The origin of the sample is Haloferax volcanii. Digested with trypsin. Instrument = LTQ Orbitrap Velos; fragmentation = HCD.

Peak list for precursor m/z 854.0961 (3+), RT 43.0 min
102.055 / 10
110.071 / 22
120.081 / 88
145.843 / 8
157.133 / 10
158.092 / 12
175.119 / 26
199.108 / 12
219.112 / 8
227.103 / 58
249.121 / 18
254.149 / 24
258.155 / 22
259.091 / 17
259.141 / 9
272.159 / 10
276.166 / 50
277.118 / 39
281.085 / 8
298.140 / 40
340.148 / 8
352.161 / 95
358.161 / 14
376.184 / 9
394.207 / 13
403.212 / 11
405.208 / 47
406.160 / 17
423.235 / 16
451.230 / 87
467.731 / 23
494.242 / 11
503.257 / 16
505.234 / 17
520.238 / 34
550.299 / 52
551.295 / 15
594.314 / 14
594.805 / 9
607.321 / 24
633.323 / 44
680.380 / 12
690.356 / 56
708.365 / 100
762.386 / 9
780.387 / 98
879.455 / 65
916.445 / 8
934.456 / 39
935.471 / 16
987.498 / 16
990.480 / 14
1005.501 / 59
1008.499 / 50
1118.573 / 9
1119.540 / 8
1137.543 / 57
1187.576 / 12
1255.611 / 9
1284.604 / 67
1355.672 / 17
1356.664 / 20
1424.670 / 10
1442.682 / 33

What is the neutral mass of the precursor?
Neutral mass: 2559.266 Da; formula: (m/z − 1.00728) × 3.

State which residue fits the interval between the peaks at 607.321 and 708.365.
The residue matching the gap of 101.044 is threonine (T), residue mass 101.048.

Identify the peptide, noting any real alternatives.
VDHVVGTPEALSAFEEVFLDETR
Conf.: good

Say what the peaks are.
102.055: E immonium
110.071: H immonium
120.081: F immonium
158.092: y1-NH3
175.119: y1
199.108: int. TP
219.112: int. AF
227.103: int. PE
249.121: int. FE-CO
254.149: int. ALS-H2O
258.155: y2-H2O
259.091: int. EE
259.141: y2-NH3
272.159: int. ALS
276.166: y2
277.118: int. FE
298.140: int. PEA
340.148: int. EEV-H2O
352.161: b3
358.161: int. EEV
376.184: int. EVF
394.207: b8-H2O++
403.212: b8++
405.208: y3
406.160: int. FEE
423.235: a4
451.230: b4
467.731: b9++
494.242: b10-H2O++
503.257: b10++
520.238: y4
550.299: b5
594.314: b12-H2O++
607.321: b6
633.323: y5
690.356: b7-H2O
708.365: b7
762.386: y6-H2O
780.387: y6
879.455: y7
916.445: b9-H2O
934.456: b9
987.498: b10-H2O
990.480: y8-H2O
1005.501: b10
1008.499: y8
1118.573: b11
1119.540: y9-H2O
1137.543: y9
1284.604: y10
1424.670: y12-H2O
1442.682: y12

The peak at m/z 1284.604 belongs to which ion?
m/z 1284.604 is y10: the last 10 residues (FEEVFLDETR), charge 1+.